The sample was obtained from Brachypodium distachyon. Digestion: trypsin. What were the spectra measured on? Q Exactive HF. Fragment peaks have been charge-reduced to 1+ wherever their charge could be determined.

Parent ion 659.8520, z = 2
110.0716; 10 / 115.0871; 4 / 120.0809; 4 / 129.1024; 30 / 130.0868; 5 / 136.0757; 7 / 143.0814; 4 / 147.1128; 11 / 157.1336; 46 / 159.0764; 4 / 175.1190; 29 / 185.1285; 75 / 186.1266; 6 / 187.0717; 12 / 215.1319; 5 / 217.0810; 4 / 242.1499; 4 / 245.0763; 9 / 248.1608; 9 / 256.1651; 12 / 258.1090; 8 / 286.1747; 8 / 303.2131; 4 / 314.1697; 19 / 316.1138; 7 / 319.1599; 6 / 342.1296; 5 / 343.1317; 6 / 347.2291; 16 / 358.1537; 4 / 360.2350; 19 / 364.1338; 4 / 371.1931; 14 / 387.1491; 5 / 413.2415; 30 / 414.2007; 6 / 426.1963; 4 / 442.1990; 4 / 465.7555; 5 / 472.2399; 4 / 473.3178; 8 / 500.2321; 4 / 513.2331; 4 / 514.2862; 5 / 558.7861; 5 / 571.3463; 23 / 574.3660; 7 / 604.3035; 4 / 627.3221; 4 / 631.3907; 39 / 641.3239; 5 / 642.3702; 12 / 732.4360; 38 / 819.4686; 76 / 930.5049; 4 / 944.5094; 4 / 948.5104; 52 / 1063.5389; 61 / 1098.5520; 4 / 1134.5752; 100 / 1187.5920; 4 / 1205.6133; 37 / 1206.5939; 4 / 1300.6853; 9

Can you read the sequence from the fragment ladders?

The precursor sits at m/z 659.8520 with charge 2+, so the neutral mass is 1317.689 Da.

y ladder (C-terminus first), start = water + proton (19.018):
y1 175.1190: +156.1012 = R
y2 303.2131: +128.0941 = K
y3 360.2350: +57.0219 = G
y4 473.3178: +113.0828 = L/I
y5 574.3660: +101.0482 = T
y6 631.3907: +57.0247 = G
y7 732.4360: +101.0453 = T
y8 819.4686: +87.0326 = S
y9 948.5104: +129.0418 = E
y10 1063.5389: +115.0285 = D
y11 1134.5752: +71.0363 = A
y12 1205.6133: +71.0381 = A
How far from the last y ion to MH+? 113.08 = L/I

b ions read from the N-terminal end; the starting point is a proton (1.007):
b2 185.1285: +184.1212 = a gap (could be A + L/I, in either order)
b3 256.1651: +71.0366 = A
b4 371.1931: +115.0280 = D
b5 500.2321: +129.0390 = E

The spectrum matches LAADESTGTIGKR, whose calculated mass is 1317.689 Da. The masses do not tell L from I, so that choice is not read from the ladders.

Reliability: very high, 99%
Annotated peaks:
ion	m/z
y11	1134.5752
y8	819.4686
b2	185.1285
y10	1063.5389
y9	948.5104
a2	157.1336
y6	631.3907
y7	732.4360
y12	1205.6133
y1	175.1190
y3	360.2350
b4	371.1931
b3	256.1651
internal-AD	187.0717
internal-DE	245.0763
internal-AAD	258.1090
y4	473.3178
internal-ADE	316.1138
y5	574.3660
internal-AADE	387.1491
y11-18^2	558.7861
y9-18^2	465.7555
y9-18	930.5049
internal-TG	159.0764
b5	500.2321
internal-AA	143.0814
y12-18	1187.5920
a5	472.2399
y2	303.2131
internal-AA-28	115.0871
internal-ES	217.0810